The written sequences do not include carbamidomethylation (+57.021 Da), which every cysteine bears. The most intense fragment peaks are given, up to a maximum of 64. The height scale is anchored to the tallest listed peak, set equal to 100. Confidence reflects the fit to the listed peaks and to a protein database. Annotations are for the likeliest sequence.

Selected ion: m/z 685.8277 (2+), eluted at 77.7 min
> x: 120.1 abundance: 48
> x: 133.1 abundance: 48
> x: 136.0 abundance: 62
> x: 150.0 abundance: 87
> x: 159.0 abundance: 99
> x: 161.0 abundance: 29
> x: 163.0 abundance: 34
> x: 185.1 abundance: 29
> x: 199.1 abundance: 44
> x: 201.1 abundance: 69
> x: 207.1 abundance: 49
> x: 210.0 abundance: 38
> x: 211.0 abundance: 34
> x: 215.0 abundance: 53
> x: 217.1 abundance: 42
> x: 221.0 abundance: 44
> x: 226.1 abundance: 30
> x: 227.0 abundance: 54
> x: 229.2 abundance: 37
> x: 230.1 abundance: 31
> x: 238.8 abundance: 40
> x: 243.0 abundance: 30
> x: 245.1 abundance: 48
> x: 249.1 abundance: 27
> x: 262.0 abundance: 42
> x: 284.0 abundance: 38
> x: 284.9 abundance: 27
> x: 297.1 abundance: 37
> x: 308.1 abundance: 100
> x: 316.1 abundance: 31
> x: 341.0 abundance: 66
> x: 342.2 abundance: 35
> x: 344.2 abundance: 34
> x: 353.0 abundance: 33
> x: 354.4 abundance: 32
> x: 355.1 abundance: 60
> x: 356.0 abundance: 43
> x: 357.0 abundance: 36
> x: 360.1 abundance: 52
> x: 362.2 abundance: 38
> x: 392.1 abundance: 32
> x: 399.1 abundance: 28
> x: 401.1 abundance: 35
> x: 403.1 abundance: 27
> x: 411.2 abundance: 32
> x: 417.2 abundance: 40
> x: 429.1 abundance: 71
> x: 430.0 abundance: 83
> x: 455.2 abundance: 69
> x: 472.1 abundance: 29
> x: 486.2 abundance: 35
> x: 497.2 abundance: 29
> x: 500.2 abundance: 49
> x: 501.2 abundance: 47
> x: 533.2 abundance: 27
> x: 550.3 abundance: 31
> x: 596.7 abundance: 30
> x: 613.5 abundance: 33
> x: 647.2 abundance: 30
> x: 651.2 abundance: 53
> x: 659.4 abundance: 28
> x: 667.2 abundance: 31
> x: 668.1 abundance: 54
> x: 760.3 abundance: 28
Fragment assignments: 120.1 -> Imm-F; 150.0 -> y1; 207.1 -> y2; 308.1 -> y3; 401.1 -> b4; 455.2 -> y4; 647.2 -> b6; 667.2 -> y6
Suggested sequence: DGMPFVGVLFTGM
P(correct): 80%

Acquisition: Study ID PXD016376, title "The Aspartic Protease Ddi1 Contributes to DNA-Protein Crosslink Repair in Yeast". Sample: Saccharomyces cerevisiae. Sample details: material: chromatin fraction. Proteolysis was carried out with trypsin. Data were collected with HCD fragmentation on Orbitrap Fusion. MS2 resolution: low (0.5 m/z tolerance).